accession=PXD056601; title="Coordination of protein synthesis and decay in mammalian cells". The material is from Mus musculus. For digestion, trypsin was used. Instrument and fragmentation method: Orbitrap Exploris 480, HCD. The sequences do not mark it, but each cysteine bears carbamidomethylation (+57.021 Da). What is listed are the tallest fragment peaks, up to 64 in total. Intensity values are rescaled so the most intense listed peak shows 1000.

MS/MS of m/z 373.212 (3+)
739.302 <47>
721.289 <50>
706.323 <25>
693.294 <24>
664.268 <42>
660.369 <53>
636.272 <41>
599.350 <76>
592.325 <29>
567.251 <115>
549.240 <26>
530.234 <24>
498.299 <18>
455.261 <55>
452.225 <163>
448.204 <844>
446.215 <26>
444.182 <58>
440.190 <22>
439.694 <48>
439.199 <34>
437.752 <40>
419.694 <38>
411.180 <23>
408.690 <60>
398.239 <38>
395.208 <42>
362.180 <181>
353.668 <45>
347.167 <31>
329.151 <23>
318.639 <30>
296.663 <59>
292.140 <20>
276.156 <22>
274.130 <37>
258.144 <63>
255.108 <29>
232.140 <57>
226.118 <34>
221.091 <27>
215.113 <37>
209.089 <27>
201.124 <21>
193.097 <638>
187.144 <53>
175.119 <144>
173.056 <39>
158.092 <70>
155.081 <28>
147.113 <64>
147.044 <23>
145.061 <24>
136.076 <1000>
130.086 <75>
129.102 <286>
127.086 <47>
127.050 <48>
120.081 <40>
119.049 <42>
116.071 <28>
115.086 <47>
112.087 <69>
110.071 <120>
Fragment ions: 147.113 [y(1)]; 276.156 [y(2)]; 660.369 [y(5)]; 437.752 [y(7)^2+]; 129.102 [y(1)-H2O]; 130.086 [y(1)-NH3]; 258.144 [y(2)-H2O]; 226.118 [b(2)-H2O]; 112.087 [imm(R-NH3)]
ID: DKTLLRDEK
Posterior probability: 0.90
Could also be: nothing close
Modifications: none
Chemical formula: C47H84N14O17
Calculated mass: 1116.6139 Da
Matched intensity: 12%
Bond coverage: 4 of 8
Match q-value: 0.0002
Neutral mass: 1116.614 Da
Likely co-fragmented peptide: GYGDRDGYGR, 3+, precursor 372.50. Ions: 175.119 [y(1)]; 221.091 [b(2)]; 232.140 [y(2)]; 452.225 [y(4)]; 549.240 [b(5)]; 567.251 [y(5)]; 664.268 [b(6)]; 721.289 [b(7)]